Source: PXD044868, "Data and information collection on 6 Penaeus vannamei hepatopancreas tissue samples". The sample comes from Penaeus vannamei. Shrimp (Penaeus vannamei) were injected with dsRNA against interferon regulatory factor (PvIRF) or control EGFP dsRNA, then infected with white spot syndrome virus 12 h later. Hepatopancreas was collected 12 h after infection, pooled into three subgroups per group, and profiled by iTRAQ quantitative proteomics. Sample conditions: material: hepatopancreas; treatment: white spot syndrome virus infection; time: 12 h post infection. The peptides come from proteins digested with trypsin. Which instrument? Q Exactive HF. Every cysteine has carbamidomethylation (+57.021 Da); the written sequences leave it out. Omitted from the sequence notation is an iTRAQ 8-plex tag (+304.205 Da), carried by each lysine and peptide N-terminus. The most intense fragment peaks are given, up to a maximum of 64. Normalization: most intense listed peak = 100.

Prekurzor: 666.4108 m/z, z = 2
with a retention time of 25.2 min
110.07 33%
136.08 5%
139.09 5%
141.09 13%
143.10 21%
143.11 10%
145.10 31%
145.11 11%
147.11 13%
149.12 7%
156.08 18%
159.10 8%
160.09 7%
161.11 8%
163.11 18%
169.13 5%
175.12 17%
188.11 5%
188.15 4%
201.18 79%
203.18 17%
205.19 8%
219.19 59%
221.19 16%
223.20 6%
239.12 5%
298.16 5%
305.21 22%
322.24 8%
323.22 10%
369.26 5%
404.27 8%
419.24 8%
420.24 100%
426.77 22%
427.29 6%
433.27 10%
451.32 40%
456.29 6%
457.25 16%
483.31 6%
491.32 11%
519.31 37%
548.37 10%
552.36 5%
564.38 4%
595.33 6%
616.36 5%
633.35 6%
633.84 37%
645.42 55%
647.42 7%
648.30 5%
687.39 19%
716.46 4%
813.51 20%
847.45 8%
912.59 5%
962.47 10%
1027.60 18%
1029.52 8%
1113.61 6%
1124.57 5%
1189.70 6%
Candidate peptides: {"DVPAPPK": "99%"}
PTMs: only the fixed ones
Precursor error: +0.0 ppm
Matched intensity: 31%
Backbone bonds with an ion: 6 of 6
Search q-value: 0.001
Protein's organism: Penaeus vannamei
Precursor neutral mass: 1330.807 Da
Order not shown by the fragments: none
Identified fragments: y1 (451.32) | y2 (548.37) | y3 (645.42) | y4 (716.46) | y5 (813.51) | y6 (912.59) | b1 (420.24) | b2 (519.31) | b3 (616.36) | b4 (687.39) | a2 (491.32)